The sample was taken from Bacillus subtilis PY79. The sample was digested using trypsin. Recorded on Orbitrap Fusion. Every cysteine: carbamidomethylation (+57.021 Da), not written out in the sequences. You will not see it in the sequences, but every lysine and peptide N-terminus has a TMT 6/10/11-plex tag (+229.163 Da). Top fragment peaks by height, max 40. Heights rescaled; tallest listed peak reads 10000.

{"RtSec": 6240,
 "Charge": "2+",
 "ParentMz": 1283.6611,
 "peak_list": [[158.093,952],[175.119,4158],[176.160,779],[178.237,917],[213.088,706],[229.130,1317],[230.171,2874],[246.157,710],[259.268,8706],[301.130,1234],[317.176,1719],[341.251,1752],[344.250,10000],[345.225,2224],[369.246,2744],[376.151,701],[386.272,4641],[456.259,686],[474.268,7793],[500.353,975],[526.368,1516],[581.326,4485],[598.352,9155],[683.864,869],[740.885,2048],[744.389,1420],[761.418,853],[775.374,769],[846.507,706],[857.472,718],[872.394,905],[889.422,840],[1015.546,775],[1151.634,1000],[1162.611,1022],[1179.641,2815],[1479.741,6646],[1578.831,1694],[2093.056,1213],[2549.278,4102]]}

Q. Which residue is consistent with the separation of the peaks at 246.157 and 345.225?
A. For a gap of 99.068, the match is valine (V), with residue mass 99.068.

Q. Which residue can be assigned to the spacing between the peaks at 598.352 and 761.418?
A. The residue matching the gap of 163.066 is tyrosine (Y), residue mass 163.063.

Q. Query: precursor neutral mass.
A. The neutral mass is 2565.308 Da, from (m/z − 1.00728) × 2.

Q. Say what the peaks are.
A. y1-17 at 158.09; y1 at 175.12; internal PD at 213.09; y2-17 at 229.13; cleaved tag at 230.17; y2 at 246.16; internal WN at 301.13; y3 at 345.23; internal PDY at 376.15; b1 at 386.27; y4-18 at 456.26; y4 at 474.27; b3-17 at 581.33; b3 at 598.35; b4-17 at 744.39; b4 at 761.42; y6 at 775.37; b5-17 at 857.47; y7-17 at 872.39; y7 at 889.42; b7-17 at 1015.55; b8-17 at 1162.61; b8 at 1179.64; b11 at 1578.83; b15 at 2093.06

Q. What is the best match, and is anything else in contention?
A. RPDYISAFWNVVNWDEVAR (prob. 0.99)

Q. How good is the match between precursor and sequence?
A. +4.2 ppm, based on a calculated m/z of 1283.6556.

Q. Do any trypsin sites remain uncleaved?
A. Count: 0.

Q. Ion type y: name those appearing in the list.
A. y1, y2, y3, y4, y6 and y7.

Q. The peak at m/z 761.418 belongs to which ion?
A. That's b4 at m/z 761.418, in other words the first 4 residues (RPDY), charge 1+.